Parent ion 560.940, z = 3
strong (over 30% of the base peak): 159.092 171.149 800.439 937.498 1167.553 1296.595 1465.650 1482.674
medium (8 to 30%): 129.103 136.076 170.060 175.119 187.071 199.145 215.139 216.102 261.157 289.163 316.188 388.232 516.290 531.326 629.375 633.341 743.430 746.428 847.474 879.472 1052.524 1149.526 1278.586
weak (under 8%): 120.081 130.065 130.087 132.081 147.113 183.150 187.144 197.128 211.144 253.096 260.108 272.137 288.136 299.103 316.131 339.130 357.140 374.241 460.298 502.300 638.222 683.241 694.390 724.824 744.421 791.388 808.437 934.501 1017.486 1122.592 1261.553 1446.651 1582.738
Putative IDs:
1. VVWEDDHGNLQVNR 99%
Molecular formula: C72H109N23O24
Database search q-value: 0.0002
Source protein: Glutamate dehydrogenase (SMACR_07546, A0A8S9A0U9)
Organism: Sordaria macrospora
Measured neutral mass: 1679.798 Da
Fragment assignments:
1482.67	y12
171.15	a2
1465.65	y12-NH3
800.44	y7
937.50	y8
1167.55	y10
1296.60	y11
159.09	imm. W
1278.59	y11-H2O
1052.52	y9
199.15	b2
388.23	y3
175.12	y1
516.29	y4
289.16	y2
629.38	y5
253.10	int DH
316.13	int WE
272.14	y2-NH3
288.14	int WE-CO

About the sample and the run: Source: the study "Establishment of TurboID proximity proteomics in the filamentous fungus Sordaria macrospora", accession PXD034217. Organism(s): Sordaria macrospora. Conditions of this sample: material: mycelium; medium: Sordaria Westergaard's medium with 50 nM biotin and 40 mg/L arginine; time: 4 days growth; treatment: biotin boost 10 µM, 30 min; extract: biotin affinity purification (Strep-Tactin). The peptides result from digestion with trypsin. Acquisition was done on Q Exactive HF. Fragment peaks have been charge-reduced to 1+ wherever their charge could be determined.